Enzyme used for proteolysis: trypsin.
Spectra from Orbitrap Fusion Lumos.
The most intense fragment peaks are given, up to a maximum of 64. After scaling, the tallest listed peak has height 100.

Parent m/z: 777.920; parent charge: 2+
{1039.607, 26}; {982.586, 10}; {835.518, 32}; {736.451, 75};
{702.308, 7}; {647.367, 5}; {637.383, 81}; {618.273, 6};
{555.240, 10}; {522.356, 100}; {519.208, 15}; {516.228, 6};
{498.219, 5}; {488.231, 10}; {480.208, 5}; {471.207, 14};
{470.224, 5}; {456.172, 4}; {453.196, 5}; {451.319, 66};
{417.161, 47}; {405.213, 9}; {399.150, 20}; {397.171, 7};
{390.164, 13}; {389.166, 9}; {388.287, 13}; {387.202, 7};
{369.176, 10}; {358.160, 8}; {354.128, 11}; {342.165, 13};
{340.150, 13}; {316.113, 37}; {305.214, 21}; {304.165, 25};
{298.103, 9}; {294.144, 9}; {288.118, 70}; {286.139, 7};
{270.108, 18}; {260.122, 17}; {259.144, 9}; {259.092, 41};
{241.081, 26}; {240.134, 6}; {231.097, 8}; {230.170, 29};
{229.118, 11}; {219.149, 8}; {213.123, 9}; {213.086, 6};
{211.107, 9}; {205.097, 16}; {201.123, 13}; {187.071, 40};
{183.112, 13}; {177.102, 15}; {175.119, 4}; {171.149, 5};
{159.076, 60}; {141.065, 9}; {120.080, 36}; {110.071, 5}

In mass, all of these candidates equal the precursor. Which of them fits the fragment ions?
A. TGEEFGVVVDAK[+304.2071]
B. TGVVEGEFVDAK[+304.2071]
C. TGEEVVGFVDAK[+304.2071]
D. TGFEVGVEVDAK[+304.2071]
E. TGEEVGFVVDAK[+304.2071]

Answer E: TGEEVGFVVDAK[+304.2071]. Matched b and y ions by option: 8 for A, 5 for B, 9 for C, 5 for D and 11 for E.

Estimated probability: 0.99
Interpreted peaks: y2 522.356, y3 637.383, y4 736.451, b3 288.118, y1 451.319, b2 159.076, b4 417.161, int. EE 259.092, int. GE 187.071, int. GEE 316.113, immonium F 120.080, y5 835.518, int. EE-H2O 241.081, y7 1039.607, int. VGF 304.165, cleaved tag 305.214, b4-H2O 399.150, b3-H2O 270.108, a3 260.122, int. GF 205.097, int. GF-CO 177.102, int. EV-CO 201.123, int. EEV-H2O 340.150, int. EV 229.118, a5 488.231, y6 982.586, b6-H2O 555.240, b2-H2O 141.065, a4 389.166, int. GEE-H2O 298.103, int. EV-H2O 211.107, int. EEV 358.160, int. EE-CO 231.097, int. EVG 286.139, b7-H2O 702.308, b5 516.228, b5-H2O 498.219